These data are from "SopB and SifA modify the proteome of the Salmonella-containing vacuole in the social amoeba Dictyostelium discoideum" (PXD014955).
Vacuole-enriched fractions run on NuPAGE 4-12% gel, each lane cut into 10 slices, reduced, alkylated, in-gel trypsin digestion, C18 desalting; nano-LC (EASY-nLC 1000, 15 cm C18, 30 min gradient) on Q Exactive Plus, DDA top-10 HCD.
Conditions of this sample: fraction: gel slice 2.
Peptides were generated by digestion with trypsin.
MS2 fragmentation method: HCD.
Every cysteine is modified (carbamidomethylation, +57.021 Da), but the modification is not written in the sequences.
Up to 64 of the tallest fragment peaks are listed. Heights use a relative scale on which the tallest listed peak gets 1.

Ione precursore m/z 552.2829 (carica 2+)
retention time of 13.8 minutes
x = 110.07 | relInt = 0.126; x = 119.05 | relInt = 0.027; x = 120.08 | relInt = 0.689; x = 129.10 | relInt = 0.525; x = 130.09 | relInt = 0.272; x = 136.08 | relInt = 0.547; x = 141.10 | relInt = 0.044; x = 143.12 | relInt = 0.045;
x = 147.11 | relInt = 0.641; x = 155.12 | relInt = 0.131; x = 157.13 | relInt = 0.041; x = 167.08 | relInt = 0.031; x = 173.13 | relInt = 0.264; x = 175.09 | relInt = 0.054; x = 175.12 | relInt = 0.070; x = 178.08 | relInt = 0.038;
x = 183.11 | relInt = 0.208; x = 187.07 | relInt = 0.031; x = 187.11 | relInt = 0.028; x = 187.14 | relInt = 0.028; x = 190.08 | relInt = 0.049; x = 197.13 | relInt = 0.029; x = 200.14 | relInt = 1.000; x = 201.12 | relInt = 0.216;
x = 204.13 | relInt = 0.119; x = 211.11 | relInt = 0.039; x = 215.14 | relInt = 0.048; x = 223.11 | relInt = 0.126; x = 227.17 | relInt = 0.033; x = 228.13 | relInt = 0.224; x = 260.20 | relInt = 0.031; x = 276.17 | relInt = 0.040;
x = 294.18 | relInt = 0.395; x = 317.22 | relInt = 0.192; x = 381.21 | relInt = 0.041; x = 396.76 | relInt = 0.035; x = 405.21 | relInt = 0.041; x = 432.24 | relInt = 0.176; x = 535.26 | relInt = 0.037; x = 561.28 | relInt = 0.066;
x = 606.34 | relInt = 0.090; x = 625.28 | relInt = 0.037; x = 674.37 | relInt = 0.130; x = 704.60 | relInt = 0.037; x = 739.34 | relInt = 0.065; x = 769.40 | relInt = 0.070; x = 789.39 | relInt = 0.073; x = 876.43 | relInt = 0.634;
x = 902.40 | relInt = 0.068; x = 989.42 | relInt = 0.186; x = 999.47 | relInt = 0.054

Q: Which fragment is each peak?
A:
147.11	y1+ +K
204.13	y2+ +G
317.22	y3+ +L
432.24	y4+ +D
674.37	y6+ +LE
789.39	y7+ +D
876.43	y8+ +S
228.13	b2+ +NL
129.10	y1-H2O+
130.09	y1-NH3+
187.11	y2-NH3+
211.11	b2-NH3+
200.14	a2+
173.13	internal LS-CO
183.11	internal LS-H2O
201.12	internal LS

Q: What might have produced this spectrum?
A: NLSDLEDLGK
Confidence: 0.99

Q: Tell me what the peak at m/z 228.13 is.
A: m/z 228.13 is identified as b2+, representing the first 2 residues (NL), charge 1+.

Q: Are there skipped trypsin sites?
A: No site was missed.

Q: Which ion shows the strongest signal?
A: The peak at m/z 200.14 is the ion a2+, which here means the first 2 residues (NL), charge 1+, minus CO.

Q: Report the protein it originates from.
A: Ubiquitin hydrolase B (ubpB, O96612, Dictyostelium discoideum), residues 49 to 58.